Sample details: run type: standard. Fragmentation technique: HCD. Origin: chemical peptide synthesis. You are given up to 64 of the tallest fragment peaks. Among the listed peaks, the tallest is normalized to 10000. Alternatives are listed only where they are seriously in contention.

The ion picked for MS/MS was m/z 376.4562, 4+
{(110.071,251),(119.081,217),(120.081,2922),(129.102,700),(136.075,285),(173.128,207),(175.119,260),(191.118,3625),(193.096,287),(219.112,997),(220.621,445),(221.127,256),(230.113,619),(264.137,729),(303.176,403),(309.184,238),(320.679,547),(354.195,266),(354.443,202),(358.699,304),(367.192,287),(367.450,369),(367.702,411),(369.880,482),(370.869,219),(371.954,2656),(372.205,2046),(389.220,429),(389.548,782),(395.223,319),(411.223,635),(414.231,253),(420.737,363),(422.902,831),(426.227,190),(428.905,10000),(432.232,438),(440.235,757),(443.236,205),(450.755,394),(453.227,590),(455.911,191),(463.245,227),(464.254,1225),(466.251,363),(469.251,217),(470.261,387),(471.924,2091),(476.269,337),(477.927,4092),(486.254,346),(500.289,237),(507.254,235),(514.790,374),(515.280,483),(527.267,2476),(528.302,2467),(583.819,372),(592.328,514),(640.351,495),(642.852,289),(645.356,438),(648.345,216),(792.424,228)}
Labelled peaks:
mz,ion
175.12,y1
303.18,y2
440.24,y3
220.62,y3++
527.27,y4
264.14,y4++
640.35,y5
320.68,y5++
420.74,y7++
464.25,y8++
528.30,y9++
592.33,y10++
395.22,y10+++
642.85,y11++
428.91,y11+++
477.93,y12+++
358.70,y12++++
219.11,b2
432.23,b8++
583.82,y10-NH3++
191.12,a2
371.95,p-H2O++++
230.11,int TQ
110.07,H immonium
120.08,F immonium
372.21,p-H2O++++ isotope
Best match: AFTQKSSLISHQR
Probability: 99%
Modified residues: none; Theoretical neutral mass: 1501.8001 Da; Explained intensity: 72%; Cleavages seen: 11 of 12